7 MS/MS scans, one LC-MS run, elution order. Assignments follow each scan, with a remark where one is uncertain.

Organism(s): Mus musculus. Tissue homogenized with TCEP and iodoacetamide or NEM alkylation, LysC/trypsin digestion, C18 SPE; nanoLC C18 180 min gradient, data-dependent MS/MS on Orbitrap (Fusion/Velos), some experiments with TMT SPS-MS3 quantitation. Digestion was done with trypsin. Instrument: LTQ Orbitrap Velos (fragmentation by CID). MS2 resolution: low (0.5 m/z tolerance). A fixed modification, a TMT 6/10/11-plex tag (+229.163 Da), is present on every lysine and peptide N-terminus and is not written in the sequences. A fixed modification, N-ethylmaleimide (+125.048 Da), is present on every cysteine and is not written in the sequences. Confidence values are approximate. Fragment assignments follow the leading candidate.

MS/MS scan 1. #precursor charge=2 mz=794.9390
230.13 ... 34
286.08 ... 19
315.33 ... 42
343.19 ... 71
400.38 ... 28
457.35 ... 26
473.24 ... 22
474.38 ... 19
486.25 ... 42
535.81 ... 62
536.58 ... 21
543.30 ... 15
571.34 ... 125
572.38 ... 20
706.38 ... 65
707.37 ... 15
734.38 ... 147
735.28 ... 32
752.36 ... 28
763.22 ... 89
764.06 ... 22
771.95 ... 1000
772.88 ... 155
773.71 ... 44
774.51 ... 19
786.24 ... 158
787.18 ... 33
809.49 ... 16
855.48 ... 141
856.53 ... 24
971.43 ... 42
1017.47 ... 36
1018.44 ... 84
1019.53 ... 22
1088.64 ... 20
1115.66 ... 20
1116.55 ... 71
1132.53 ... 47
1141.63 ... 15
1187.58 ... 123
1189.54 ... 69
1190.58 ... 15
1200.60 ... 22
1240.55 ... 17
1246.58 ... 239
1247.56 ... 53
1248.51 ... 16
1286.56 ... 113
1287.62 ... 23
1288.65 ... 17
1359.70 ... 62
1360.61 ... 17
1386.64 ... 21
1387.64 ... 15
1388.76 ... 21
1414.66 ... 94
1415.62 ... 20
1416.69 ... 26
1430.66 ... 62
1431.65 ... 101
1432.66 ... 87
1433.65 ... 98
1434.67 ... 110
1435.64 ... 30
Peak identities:
473.24: y4
855.48: y8
1018.44: y9 +Y
1132.53: y10 +N
1189.54: y11 +G
1246.58: y12 +G
343.19: b1 +L
400.38: b2 +G
457.35: b3 +G
571.34: b4 +N
734.38: b5 +Y
1017.47: b8 +GPT[+27.9949]
1116.55: b9 +V
1187.58: b10 +A
1286.56: b11 +V
1414.66: b12 +Q
315.33: a1
706.38: a5
1088.64: a9
1386.64: a12
735.28: b5 M+1
856.53: y8 M+1
1019.53: y9 M+1
1190.58: y11 M+1
1247.56: y12 M+1
1287.62: b11 M+1
1415.62: b12 M+1
Peptide call: LGGNYGPT[+27.9949]VAVQR - 0.85; else other - 0.15
Theoretical neutral mass: 1587.8572 Da
Precursor neutral mass: 1587.863 Da

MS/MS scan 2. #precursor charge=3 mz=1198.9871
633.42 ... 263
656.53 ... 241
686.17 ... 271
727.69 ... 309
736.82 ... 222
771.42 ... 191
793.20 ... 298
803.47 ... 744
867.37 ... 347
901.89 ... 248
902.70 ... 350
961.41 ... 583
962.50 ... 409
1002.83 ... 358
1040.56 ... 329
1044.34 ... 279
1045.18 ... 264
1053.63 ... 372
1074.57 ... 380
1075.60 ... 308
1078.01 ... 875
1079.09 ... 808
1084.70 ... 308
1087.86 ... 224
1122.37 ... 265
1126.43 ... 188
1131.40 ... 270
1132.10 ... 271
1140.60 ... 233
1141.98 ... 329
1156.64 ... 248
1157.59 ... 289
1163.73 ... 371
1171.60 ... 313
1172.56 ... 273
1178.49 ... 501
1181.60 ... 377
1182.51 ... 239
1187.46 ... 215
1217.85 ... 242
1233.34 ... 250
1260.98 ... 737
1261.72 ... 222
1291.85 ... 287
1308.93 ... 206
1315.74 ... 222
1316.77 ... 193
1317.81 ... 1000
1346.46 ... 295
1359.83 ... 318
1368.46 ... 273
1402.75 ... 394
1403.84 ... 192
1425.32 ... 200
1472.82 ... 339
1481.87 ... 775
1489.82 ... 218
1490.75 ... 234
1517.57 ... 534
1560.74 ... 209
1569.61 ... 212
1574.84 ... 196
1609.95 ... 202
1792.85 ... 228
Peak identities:
633.42: y6
961.41: y9 +TNI
1074.57: y10 +I
1315.74: y12 +LQ
1402.75: y13 +S
1489.82: y14 +S
1792.85: y17 +SN[+0.9840]T
1181.60: y22++
1569.61: y27++
686.17: b8++
793.20: b10++ +TI
901.89: b12++ +FA
1002.83: b14++ +SN[+0.9840]
1053.63: b15++ +T
1140.60: b17++ +SS
1260.98: b19++ +LQ
1317.81: b20++ +I
1368.46: b21++ +T
1425.32: b22++ +N
1481.87: b23++ +I
1517.57: b24++ +A
1574.84: b25++ +N
1609.95: b26++ +A
1075.60: y10 M+1
1316.77: y12 M+1
1403.84: y13 M+1
1490.75: y14 M+1
Peptide call: LDKFAAEHTIFASN[+0.9840]TSSLQITNIANATTR - 0.75; else other - 0.25
Precursor neutral mass: 3593.939 Da

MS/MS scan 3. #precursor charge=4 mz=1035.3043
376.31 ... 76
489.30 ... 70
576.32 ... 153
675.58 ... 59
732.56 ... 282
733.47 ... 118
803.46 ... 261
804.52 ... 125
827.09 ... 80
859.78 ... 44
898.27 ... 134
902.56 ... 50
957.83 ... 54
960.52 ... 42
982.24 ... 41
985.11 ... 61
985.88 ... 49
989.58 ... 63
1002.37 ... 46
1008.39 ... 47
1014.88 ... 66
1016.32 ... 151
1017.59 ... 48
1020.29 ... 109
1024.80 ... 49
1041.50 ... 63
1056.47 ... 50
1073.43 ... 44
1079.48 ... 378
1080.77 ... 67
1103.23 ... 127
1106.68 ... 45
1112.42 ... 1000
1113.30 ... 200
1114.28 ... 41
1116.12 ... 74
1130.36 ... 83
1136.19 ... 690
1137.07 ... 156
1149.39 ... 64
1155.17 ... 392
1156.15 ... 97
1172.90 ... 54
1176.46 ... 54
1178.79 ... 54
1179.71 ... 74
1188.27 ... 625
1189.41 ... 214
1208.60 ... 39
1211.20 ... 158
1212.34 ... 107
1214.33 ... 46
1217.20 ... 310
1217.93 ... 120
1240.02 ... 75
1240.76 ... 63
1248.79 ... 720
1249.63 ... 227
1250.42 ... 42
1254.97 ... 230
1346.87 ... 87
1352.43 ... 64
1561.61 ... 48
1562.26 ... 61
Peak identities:
376.31: y1 +K
489.30: y2 +L
576.32: y3 +S
675.58: y4 +V
732.56: y5 +G
803.46: y6 +A
902.56: y7 +V
1016.32: y8 +N
1248.79: b21++
1346.87: b23++ +PV
898.27: b23+++
1079.48: b28+++
1136.19: b30+++ +VA
1188.27: b32+++ +GV
1217.20: b33+++ +S
1254.97: b34+++ +L
1103.23: b18-H2O++
1155.17: b31+++ or b19++
733.47: y5 M+1
804.52: y6 M+1
Peptide call: LGVHALSCHGWVLGEHGDSSVPVWSGVNVAGVSLK with an M+1 precursor - 0.95
Theoretical neutral mass: 4136.1671 Da
Precursor neutral mass: 4137.188 Da (M+1 peak)

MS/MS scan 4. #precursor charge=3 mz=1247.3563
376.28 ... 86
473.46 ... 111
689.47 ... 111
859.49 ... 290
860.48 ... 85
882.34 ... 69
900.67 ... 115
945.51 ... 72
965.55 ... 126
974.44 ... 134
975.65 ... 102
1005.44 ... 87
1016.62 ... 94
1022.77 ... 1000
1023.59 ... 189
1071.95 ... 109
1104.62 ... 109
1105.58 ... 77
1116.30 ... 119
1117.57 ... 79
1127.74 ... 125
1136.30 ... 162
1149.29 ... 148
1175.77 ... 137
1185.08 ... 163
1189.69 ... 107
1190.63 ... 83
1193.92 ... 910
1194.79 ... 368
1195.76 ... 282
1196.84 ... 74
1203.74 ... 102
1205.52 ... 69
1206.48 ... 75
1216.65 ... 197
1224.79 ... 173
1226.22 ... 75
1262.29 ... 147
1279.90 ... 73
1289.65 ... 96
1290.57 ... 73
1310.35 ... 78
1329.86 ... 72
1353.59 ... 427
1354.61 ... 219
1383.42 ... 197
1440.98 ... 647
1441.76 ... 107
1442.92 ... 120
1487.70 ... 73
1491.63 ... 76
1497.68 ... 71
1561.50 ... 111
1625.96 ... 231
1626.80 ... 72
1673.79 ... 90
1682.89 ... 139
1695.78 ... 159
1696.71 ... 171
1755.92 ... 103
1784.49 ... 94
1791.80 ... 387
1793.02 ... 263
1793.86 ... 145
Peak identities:
376.28: y1 +K
859.49: y5
1353.59: y9
1695.78: y12 +VQD
1149.29: y15++ +KED
1205.52: y16++ +L
1262.29: y17++ +L
1216.65: b6
1329.86: b7 +L
900.67: b9++ +LK
1022.77: b11++ +ED
1071.95: b12++ +V
1136.30: b13++ +Q
1193.92: b14++ +D
1440.98: b18++
1497.68: b19++ +L
1561.50: b20++ +Q
1625.96: b21++ +E
965.55: y20+++ or b10++
974.44: y6 or b4
1185.08: b14-NH3++ or b14-H2O++
1383.42: y19++ or b17++
1673.79: b22-NH3++ or b22-H2O++
860.48: y5 M+1
1354.61: y9 M+1
1696.71: y12 M+1
Peptide call: EKEELELLKEDVQDYSEDLQEIK with an M+1 precursor - 0.99
Theoretical neutral mass: 3738.0274 Da
Precursor neutral mass: 3739.047 Da (M+1 peak)

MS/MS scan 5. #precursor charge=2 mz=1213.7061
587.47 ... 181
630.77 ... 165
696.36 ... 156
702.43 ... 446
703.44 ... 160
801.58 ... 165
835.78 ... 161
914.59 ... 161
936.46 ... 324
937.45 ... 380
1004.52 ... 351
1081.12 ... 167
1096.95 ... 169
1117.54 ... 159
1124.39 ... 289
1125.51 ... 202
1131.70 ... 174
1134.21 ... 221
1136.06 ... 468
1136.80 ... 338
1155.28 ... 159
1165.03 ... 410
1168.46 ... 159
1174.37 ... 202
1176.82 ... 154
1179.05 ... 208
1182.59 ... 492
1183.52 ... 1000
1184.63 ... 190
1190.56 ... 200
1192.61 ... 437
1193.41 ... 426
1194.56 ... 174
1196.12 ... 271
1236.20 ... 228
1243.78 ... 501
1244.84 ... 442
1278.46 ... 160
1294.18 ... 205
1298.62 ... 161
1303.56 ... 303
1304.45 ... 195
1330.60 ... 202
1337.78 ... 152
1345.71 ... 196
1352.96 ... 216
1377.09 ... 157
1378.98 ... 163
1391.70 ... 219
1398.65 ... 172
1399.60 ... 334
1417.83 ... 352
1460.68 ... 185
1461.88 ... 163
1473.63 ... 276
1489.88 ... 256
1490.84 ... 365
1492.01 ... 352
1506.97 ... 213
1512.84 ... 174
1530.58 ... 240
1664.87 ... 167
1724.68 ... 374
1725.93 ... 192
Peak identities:
936.46: y8
1182.59: y10 +FV
1398.65: y12 +TD
587.47: b1 +K
702.43: b2 +D
801.58: b3 +V
914.59: b4 +L
1243.78: b7 +LTD
1489.88: b9 +FV
703.44: b2 M+1
1244.84: b7 M+1
Peptide call: KDVLLTDFVPSMAVYIR with an M+1 precursor - 0.99
Theoretical neutral mass: 2424.3856 Da
Precursor neutral mass: 2425.398 Da (M+1 peak)

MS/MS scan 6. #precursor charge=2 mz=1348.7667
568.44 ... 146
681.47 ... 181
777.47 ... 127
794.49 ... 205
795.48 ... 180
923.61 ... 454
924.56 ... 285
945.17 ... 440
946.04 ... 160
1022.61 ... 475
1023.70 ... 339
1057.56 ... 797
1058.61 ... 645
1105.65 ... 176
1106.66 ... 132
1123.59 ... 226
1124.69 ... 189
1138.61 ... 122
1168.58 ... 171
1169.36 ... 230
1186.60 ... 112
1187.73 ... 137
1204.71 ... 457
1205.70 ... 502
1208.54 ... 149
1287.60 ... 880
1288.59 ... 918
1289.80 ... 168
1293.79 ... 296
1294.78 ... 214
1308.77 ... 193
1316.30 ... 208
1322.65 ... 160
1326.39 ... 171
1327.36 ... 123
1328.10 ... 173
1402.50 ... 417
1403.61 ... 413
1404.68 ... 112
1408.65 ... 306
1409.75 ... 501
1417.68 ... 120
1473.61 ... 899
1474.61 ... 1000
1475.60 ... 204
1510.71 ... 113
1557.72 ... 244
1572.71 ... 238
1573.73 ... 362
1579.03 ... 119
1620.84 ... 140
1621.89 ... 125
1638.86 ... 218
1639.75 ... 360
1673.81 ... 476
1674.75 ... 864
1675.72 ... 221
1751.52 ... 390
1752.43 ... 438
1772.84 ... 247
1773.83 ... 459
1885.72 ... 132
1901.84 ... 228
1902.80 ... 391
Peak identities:
1057.56: y9
1186.60: y10 +E
1287.60: y11 +T
1402.50: y12 +D
1473.61: y13 +A
1572.71: y14 +V
1673.81: y15 +T
1772.84: y16 +V
1901.84: y17 +E
568.44: b4
681.47: b5 +L
794.49: b6 +L
923.61: b7 +E
1022.61: b8 +V
1123.59: b9 +T
1293.79: b11 +VA
1408.65: b12 +D
1638.86: b14 +TE
1168.58: y10-H2O
1105.65: b9-H2O
1204.71: b10-H2O
1620.84: b14-H2O
924.56: b7 M+1
1023.70: b8 M+1
1058.61: y9 M+1
1106.66: b9-H2O M+1
1124.69: b9 M+1
1294.78: b11 M+1
1403.61: y12 M+1
1474.61: y13 M+1
1621.89: b14-H2O M+1
Peptide call: VPAALLEVTVADTEPTQTQTLLR with an M+1 precursor - 0.99
Theoretical neutral mass: 2694.5007 Da
Precursor neutral mass: 2695.519 Da (M+1 peak)

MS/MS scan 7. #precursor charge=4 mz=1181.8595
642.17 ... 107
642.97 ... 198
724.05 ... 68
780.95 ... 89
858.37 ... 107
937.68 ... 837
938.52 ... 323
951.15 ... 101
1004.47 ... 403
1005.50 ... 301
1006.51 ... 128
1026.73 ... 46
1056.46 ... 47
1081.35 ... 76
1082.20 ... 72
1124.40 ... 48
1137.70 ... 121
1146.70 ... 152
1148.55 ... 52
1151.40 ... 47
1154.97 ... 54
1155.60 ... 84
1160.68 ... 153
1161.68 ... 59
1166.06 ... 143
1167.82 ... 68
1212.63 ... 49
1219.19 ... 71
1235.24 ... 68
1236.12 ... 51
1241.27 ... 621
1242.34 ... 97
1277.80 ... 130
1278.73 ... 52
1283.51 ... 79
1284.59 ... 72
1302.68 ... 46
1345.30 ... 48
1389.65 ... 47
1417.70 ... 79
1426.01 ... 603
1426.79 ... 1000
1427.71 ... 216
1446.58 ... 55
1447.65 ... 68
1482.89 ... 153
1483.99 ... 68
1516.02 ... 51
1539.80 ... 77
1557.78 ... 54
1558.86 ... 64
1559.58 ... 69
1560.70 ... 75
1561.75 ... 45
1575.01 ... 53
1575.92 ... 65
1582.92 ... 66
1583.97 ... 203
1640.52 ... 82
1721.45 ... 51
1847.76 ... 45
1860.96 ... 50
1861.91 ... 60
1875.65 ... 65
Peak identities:
1004.47: y9
1146.70: y18++
1277.80: y20++ +M[+15.9949]D
1426.01: y23++ +PLS
951.15: y23+++
1482.89: y24++ +L
1539.80: y25++ +N
1721.45: y28++ +YIS
858.37: b5
1056.46: b7 +PT
1283.51: b9 +NL
642.17: b9++
1446.58: b10 +Y
1559.58: b11 +I
937.68: b14++ +SNL
1860.96: b28++
1137.70: y18-H2O++
1005.50: y9 M+1
1284.59: b9 M+1
Peptide call: QQEQDPTNLYISNLPLSM[+15.9949]DEQ[+0.9840]ELEGMLKPFGQVISTR - 0.35; else QQEQDPTNLYISNLPLSMDEQ[+0.9840]ELEGM[+15.9949]LKPFGQVISTR - 0.10; else QQEQDPTNLYISNLPLSM[+15.9949]DEQELEGMLKPFGQ[+0.9840]VISTR - 0.10; else QQEQDPTN[+0.9840]LYISNLPLSM[+15.9949]DEQELEGMLKPFGQVISTR - 0.10; else other - 0.35
Precursor neutral mass: 4723.409 Da